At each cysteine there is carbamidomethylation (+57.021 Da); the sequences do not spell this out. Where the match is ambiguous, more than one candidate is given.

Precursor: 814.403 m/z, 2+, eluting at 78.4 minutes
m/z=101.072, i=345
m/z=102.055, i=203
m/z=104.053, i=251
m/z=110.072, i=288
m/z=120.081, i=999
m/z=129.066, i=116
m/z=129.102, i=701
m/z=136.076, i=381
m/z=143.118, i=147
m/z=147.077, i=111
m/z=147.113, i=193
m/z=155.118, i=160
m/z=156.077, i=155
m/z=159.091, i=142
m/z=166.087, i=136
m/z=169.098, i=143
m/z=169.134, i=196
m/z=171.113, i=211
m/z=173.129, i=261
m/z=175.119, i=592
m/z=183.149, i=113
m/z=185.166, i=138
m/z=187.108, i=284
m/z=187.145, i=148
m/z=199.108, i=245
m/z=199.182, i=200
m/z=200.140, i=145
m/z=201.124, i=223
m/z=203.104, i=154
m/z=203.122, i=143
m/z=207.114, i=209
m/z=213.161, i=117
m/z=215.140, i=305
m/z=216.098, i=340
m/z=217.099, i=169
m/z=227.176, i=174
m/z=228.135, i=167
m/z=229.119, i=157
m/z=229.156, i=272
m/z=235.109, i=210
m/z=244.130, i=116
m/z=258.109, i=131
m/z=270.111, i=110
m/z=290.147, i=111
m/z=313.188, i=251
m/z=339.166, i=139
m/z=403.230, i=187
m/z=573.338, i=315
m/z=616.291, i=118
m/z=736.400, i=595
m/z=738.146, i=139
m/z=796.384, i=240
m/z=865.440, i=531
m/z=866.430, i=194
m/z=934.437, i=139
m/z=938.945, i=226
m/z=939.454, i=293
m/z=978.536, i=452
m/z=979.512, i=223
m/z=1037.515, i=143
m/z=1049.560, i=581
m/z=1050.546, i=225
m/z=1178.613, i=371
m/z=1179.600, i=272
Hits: {"FSSQEALEYGLIDR": "near certain"}
PTMs: none | Chemical formula: C72H110N18O25 | Calculated mass: 1626.7890 Da | Matched intensity: 40% | Protein match: ATP-dependent Clp protease proteolytic subunit (AXG93_855s1080, A0A176VWM5) | Residues: 266-279 | Organism: Marchantia polymorpha | Order taken from the database: F1-S2, S3-Q4, G10-L11
Marked peaks: {"Imm-F": 120.081, "y6": 736.400, "y1": 175.119, "y9": 1049.560, "y7": 865.440, "y8": 978.536, "Imm-Y": 136.076, "y10": 1178.613, "Imm-Q": 101.072, "y5": 573.338, "b2": 235.109, "a2": 207.114, "Imm-E": 102.055, "y3": 403.230, "b2-H2O": 217.099, "y2": 290.147}

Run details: The sample comes from Marchantia polymorpha. Proteins were digested with trypsin. Instrument and fragmentation method: Q Exactive, HCD.